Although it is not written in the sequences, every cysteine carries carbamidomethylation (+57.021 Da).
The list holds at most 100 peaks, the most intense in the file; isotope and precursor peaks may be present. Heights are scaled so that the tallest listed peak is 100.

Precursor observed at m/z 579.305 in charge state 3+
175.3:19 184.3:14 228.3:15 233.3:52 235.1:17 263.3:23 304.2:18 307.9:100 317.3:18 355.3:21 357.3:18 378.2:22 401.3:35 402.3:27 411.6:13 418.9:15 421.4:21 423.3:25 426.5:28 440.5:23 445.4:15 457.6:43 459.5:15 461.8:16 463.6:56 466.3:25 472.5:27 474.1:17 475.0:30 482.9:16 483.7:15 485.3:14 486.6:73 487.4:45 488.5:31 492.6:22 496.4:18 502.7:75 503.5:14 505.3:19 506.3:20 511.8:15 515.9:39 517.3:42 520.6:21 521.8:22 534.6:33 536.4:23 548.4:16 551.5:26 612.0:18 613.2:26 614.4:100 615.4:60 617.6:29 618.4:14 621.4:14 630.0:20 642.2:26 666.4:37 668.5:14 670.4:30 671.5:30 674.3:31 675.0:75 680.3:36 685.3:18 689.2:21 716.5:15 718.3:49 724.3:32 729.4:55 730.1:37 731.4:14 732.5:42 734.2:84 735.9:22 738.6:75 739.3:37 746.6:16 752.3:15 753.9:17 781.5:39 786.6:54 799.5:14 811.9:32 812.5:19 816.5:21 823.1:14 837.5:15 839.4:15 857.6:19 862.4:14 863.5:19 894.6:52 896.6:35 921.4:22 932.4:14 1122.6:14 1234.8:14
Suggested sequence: LFKIDDFQDPDVKR
Confidence: secure, 99%
Modified residues: none | Elemental formula: C79H122N20O24 | Calculated mass: 1734.8941 Da | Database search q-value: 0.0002 | Neutral mass: 1734.893 Da
Identified fragments: {"307.9": "y5++", "614.4": "y5+", "738.6": "y12++", "502.7": "y8++", "729.4": "y6+", "233.3": "a2+", "732.5": "b6+", "517.3": "y4+", "781.5": "b13++", "811.9": "y13++", "674.3": "y11++", "617.6": "b5+ or y10++", "440.5": "b7++", "175.3": "y1+", "857.6": "y7+", "485.3": "b4-NH3+", "1234.8": "y10+", "1122.6": "b9+"}

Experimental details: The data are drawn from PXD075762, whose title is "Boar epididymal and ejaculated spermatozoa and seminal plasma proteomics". Organism of origin: Sus scrofa domesticus. Recorded for this sample: strain: Pietrain; material: epididymal spermatozoa; health: mature fertile; fraction: gel band 19; extract: SDS extraction, SDS-PAGE in-gel tryptic digest. The proteins had been digested by trypsin. Tandem mass spectra were obtained on LTQ Orbitrap Velos by means of CID fragmentation. The fragment scans are low resolution (about ±0.5 m/z).